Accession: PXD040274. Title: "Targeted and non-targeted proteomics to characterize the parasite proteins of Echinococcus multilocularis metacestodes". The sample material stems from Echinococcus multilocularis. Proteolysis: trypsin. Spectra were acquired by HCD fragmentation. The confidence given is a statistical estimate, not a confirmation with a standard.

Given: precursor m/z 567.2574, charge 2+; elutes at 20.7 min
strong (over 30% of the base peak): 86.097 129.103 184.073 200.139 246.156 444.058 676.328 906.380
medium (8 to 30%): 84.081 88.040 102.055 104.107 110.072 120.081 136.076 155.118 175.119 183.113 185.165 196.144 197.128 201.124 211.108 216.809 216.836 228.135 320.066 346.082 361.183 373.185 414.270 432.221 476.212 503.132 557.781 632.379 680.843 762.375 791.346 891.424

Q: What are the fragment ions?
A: 175.119 [y1], 246.156 [y2], 361.183 [y3], 476.212 [y4], 676.328 [y6], 906.380 [y8], 228.135 [b2], 211.108 [b2-NH3], 200.139 [a2], 183.113 [int. SI-H2O], 201.124 [int. SI], 86.097 [immonium L/I], 88.040 [immonium D]

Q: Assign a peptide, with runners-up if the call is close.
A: NLDDSIDDAR
Confidence: very high, 99%

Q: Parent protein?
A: Polyadenylate-binding protein (EmuJ_000689000, A0A068YAR2), residues 303 to 312.

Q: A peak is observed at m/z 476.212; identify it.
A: m/z 476.212 is due to y4, that is, the last 4 residues (DDAR), charge 1+.